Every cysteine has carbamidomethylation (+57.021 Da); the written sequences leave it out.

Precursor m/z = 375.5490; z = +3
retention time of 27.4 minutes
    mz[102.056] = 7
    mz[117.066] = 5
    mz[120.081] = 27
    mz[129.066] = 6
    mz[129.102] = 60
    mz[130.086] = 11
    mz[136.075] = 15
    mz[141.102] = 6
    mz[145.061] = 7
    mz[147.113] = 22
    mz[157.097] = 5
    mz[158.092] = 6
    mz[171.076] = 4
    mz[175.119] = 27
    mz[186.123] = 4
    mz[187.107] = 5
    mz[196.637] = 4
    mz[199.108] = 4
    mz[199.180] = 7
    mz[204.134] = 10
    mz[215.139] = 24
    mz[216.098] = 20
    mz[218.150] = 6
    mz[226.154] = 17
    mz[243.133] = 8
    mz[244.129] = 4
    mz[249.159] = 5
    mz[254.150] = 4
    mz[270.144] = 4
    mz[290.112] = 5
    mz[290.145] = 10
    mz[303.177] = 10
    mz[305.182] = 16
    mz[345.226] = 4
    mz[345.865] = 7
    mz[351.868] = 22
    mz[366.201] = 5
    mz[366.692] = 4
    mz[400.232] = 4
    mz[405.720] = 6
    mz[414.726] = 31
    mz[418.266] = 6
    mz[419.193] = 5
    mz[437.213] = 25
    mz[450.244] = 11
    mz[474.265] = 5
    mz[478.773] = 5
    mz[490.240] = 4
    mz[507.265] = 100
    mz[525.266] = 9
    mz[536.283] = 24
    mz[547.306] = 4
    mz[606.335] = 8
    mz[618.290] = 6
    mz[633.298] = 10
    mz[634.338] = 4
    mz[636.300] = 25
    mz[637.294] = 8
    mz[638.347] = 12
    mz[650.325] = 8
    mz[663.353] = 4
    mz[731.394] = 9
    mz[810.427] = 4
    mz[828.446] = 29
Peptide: APKPPSEITGK
How sure: 99%
Modifications: none
Formula: C50H85N13O16
Explained intensity: 34%
Bonds covered: 10 of 10
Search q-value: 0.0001
Protein match: Nucleoporin NSP1-like C-terminal domain-containing protein (AXG93_1052s1190, A0A176VWN8)
Residues whose order the peaks leave open: none
Peak labels: {"imm. E": 102.056, "y1-H2O": 129.102, "y1-NH3": 130.086, "a2": 141.102, "y1": 147.113, "y2-H2O": 186.123, "y2-NH3": 187.107, "y2": 204.134, "y3": 305.182, "y10+++": 351.868, "y7++": 366.201, "y8-H2O++": 405.720, "y8++": 414.726, "y4": 418.266, "y9++": 478.773, "y5": 547.306, "y6": 634.338, "y7": 731.394, "y8-H2O": 810.427, "y8": 828.446}

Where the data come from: The sample was taken from Marchantia polymorpha. Sample details: run type: fraction series; material: thallus with rhizoids; pooled conditions: Tak-1, Tak-2, Mpfer-1, Mpmri-1; extract: strong cation exchange fractionation; fraction: SCX fraction 7. Proteins were digested with trypsin. Tandem mass spectra were obtained on Q Exactive Plus by means of HCD fragmentation.